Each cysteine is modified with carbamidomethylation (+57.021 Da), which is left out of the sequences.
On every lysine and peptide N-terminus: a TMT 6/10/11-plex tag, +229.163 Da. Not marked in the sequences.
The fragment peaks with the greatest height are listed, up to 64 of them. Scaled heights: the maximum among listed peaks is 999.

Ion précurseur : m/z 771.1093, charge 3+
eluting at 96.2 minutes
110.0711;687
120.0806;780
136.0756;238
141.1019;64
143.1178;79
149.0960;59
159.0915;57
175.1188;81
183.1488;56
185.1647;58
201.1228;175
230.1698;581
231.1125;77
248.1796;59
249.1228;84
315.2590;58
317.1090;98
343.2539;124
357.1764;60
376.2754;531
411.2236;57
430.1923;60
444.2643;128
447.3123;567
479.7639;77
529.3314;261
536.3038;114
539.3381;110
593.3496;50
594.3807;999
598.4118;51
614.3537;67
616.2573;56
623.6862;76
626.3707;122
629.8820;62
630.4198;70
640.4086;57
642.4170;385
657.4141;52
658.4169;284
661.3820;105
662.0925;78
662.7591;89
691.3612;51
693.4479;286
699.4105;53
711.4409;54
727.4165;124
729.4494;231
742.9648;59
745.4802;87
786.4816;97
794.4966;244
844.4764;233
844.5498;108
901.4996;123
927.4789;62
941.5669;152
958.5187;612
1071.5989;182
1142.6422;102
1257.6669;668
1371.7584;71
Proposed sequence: IWISN(+0.98)GGLADIFTVFAK
Confidence in the match: near certain
Other possibilities: none
Formula: C105[13C]8H173N21[15N]2O28
Monoisotopic mass: 2310.3030 Da
Explained intensity: 67%
Bonds covered: 16 of 16
From protein: Very long-chain specific acyl-CoA dehydrogenase, mitochondrial (Acadvl, P50544)
Species: Mus musculus
Observed mass: 2310.306 Da
Order taken from the database: none
Marked peaks: 594.3807 = y3, 120.0806 = imm(F), 1257.6669 = b10, 958.5187 = b7, 230.1698 = tag ion, 447.3123 = y2, 376.2754 = y1, 642.4170 = b3, 693.4479 = y4, 529.3314 = b2, 794.4966 = y5, 844.4764 = b5, 729.4494 = b4, 1071.5989 = b8, 201.1228 = IS internal, 941.5669 = y6, 343.2539 = b1, 901.4996 = b6, 1142.6422 = b9, 317.1090 = SN(+0.98)GG internal, 249.1228 = FT internal, 231.1125 = FT-18 internal, 357.1764 = GLAD internal, 315.2590 = a1, 159.0915 = imm(W), 711.4409 = b4-18

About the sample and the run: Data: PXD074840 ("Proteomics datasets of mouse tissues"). Species of origin: Mus musculus. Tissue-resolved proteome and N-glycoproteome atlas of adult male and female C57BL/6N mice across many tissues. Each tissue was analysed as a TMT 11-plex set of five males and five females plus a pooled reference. The sample: strain: C57BL/6N; sex: male and female mixed in TMT set. Enzymatic digestion was performed using trypsin. Spectra were recorded on Orbitrap Exploris 240 using HCD fragmentation.